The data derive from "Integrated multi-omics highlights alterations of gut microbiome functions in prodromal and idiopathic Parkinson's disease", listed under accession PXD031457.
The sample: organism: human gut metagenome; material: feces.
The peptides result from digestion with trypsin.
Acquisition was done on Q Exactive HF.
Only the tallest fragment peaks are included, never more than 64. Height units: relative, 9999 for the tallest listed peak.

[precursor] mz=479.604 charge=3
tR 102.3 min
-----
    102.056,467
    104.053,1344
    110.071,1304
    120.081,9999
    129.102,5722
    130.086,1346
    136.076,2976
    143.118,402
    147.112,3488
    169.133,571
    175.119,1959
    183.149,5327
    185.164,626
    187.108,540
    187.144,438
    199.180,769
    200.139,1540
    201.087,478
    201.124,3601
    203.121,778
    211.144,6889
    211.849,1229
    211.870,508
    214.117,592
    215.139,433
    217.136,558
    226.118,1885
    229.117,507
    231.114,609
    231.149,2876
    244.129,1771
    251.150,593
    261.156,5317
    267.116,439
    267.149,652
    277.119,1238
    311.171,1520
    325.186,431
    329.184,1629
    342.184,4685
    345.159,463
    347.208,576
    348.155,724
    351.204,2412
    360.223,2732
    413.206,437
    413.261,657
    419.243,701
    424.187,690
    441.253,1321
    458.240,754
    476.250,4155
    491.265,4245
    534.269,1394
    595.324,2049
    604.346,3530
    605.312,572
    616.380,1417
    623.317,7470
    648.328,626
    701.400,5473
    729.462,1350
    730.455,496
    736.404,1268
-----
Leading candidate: KAEFFIPLMVNK
Match probability: 99%
Close rivals: none
Molecular formula: C69H109N15O16S | Theoretical neutral mass: 1435.7897 Da | Backbone bonds with an ion: 10 of 11 | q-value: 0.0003 | Order not shown by the fragments: K1-A2
Matched peaks: 147.112 y1 | 261.156 y2 | 360.223 y3 | 491.265 y4 | 604.346 y5 | 701.400 y6 | 351.204 y6^2 | 200.139 b2 | 329.184 b3 | 476.250 b4 | 623.317 b5 | 736.404 b6 | 129.102 y1-18 | 130.086 y1-17 | 244.129 y2-17 | 311.171 b3-18 | 458.240 b4-18 | 605.312 b5-18 | 595.324 a5 | 183.149 int. IP-28 | 201.087 int. AE | 203.121 int. MV-28 | 211.144 int. IP | 214.117 int. VN | 231.114 int. MV | 277.119 int. EF | 342.184 int. PLM | 345.159 int. MVN | 348.155 int. AEF | 424.187 int. EFF | 441.253 int. PLMV | 102.056 imm(E) | 104.053 imm(M) | 120.081 imm(F)